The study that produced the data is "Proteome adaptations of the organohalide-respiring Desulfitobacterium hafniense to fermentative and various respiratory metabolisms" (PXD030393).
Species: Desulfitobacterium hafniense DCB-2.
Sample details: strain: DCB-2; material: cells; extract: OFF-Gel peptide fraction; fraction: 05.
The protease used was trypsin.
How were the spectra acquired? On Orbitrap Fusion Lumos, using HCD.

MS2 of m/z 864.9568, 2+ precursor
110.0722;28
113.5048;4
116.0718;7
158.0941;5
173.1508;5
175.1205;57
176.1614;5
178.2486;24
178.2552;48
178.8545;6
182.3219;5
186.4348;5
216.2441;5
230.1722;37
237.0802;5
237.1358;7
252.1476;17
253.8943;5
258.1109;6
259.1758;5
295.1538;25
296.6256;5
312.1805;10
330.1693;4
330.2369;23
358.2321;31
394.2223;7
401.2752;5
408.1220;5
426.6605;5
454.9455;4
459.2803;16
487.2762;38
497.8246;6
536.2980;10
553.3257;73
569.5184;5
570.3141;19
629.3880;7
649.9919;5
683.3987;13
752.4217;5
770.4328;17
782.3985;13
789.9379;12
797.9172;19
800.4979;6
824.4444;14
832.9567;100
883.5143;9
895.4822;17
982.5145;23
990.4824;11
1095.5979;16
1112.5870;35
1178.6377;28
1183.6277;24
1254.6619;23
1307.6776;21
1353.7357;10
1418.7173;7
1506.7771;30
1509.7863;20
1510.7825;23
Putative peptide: [+229.1629]-QEM[+15.9949]LSLGGDAAVHR, 0.99
Monoisotopic mass: 1727.8828 Da | Precursor error: +9.4 ppm | Matched intensity: 68% | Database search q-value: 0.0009 | Source protein: Dihydropteroate synthase (Dhaf_0151, B8FZD6) | Protein's organism: Desulfitobacterium hafniense
Peak labels: {"y1": 175.1205, "y2": 312.1805, "y5": 553.3257, "y8": 782.3985, "y9": 895.4822, "y10": 982.5145, "y11": 1095.5979, "b1": 358.2321, "b2": 487.2762, "y1-NH3": 158.0941, "y2-NH3": 295.1538, "y3-NH3": 394.2223, "y5-NH3": 536.2980, "y12-CH4SO": 1178.6377, "y13-CH4SO": 1307.6776, "b3-CH4SO": 570.3141, "b4-CH4SO": 683.3987, "b5-CH4SO": 770.4328, "b6-CH4SO": 883.5143, "b9-CH4SO": 1112.5870, "b10-CH4SO": 1183.6277, "b11-CH4SO": 1254.6619, "b12-CH4SO": 1353.7357, "a1": 330.2369, "a2": 459.2803, "p-CH4SO++": 832.9567, "DAA internal": 258.1109, "imm H": 110.0722, "intact tag": 230.1722}